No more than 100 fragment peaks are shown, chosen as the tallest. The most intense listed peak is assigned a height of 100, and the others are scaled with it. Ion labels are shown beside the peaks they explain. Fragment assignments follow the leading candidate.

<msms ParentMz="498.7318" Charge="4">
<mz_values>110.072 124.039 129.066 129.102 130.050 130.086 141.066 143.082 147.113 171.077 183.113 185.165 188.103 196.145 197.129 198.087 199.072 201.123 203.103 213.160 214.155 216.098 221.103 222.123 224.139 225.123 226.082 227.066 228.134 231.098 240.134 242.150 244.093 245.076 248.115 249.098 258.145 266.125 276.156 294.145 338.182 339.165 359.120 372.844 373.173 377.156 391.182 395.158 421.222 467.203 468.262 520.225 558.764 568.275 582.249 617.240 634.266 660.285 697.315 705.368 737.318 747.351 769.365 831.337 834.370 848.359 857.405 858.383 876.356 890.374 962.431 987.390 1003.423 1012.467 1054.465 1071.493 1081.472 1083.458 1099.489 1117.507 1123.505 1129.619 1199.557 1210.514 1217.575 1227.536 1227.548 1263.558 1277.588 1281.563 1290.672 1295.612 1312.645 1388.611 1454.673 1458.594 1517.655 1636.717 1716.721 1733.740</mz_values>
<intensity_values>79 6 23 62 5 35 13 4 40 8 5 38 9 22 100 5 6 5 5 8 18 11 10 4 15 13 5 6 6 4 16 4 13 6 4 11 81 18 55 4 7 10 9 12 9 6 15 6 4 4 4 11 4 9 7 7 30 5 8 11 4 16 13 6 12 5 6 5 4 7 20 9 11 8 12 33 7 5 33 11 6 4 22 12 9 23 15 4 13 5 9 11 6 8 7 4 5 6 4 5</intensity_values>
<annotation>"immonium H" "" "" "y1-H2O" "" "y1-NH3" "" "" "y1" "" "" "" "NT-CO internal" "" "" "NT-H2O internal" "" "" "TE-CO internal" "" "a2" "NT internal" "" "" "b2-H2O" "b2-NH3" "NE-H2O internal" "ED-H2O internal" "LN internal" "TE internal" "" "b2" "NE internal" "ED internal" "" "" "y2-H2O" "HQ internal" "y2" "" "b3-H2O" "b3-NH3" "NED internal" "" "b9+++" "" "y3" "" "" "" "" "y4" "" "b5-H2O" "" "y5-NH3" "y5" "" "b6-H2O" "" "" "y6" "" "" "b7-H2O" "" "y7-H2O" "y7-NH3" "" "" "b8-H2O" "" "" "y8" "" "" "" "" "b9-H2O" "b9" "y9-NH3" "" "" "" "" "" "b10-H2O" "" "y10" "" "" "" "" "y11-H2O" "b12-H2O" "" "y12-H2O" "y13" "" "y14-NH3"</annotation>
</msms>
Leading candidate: QLNTEEHQHQINEDEK - 0.99
Formula: C81H126N26O33
Bonds covered: 11 of 15
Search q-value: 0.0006
Protein: DNA repair protein RAD50 (LOC118268905, A0A9R0E989)
Species: Spodoptera frugiperda
Precursor neutral mass: 1990.898 Da

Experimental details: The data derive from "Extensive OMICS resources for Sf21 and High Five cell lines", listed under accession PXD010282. Species listed for the study: Spodoptera frugiperda and Trichoplusia ni. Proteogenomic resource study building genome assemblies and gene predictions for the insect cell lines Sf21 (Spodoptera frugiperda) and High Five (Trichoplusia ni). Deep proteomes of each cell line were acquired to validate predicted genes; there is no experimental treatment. Proteins were digested with trypsin. These are deconvoluted peaks, so an ion of higher charge, the precursor included, can appear at its 1+ m/z.